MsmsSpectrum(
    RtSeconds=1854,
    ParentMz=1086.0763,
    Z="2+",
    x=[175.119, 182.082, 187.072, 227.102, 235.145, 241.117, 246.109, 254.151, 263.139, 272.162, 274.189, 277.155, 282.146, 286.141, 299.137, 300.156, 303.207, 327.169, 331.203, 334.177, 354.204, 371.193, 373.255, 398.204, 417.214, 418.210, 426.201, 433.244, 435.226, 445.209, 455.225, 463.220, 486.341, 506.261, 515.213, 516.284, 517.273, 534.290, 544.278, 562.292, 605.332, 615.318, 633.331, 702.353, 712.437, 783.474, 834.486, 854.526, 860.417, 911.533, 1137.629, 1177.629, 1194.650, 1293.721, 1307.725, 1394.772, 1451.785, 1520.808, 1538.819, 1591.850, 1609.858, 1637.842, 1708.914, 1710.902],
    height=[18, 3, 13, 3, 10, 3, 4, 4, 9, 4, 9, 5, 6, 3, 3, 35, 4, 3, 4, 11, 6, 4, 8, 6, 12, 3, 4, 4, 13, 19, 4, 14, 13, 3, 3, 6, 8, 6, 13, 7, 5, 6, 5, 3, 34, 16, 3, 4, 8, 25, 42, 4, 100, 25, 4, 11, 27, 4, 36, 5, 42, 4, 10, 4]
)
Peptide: EGLYVASGTVGPEGAAPELVVR (0.99)
Molecular formula: C96H155N25O32; Calculated mass: 2170.1270 Da; Precursor mass error: +5.1 ppm; Matched intensity: 87%; Cleavages seen: 17 of 21; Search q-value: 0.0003; Protein: Lipoprotein LPP20-like domain-containing protein (NITMOv2_3175, A0A0K2GFE9); Protein positions: 252-273; Taxon: Nitrospira moscoviensis; Observed mass: 2170.138 Da; Stretches of unproven order: E1-G2, P12-E13, G14-A15, P17-E18
Assigned peaks: 175.119 [y_1], 187.072 [b_2], 227.102 [int(PE)], 235.145 [int(YV-CO)], 246.109 [int(SGT)], 254.151 [int(VGP)], 263.139 [int(YV)], 272.162 [a_3], 274.189 [y_2], 277.155 [int(LY)], 282.146 [b_3-H2O], 300.156 [b_3], 334.177 [int(GLY)], 373.255 [y_3], 426.201 [int(PEGAA)], 433.244 [int(GLYV)], 435.226 [a_4], 445.209 [b_4-H2O], 463.220 [b_4], 486.341 [y_4], 534.290 [a_5], 544.278 [b_5-H2O], 562.292 [b_5], 605.332 [a_6], 615.318 [b_6-H2O], 633.331 [b_6], 702.353 [b_7-H2O], 712.437 [y_6], 783.474 [y_7], 860.417 [b_9-H2O], 911.533 [y_9], 1137.629 [y_11], 1177.629 [y_12-NH3], 1194.650 [y_12], 1293.721 [y_13], 1394.772 [y_14], 1451.785 [y_15], 1520.808 [y_16-H2O], 1538.819 [y_16], 1591.850 [y_17-H2O], 1609.858 [y_17], 1708.914 [y_18]

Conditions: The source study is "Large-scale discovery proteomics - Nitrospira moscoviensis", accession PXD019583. Species: Nitrospira moscoviensis. Recorded for this sample: strain: M-1; genome: NZ_CP011801.1; material: cells; medium: NOB mineral salts medium with nitrite; setting: membrane bioreactor, steady state; extract: membrane protein fraction (DDM solubilised). Enzyme used for proteolysis: trypsin. The mass spectrometer used for acquisition was Q Exactive.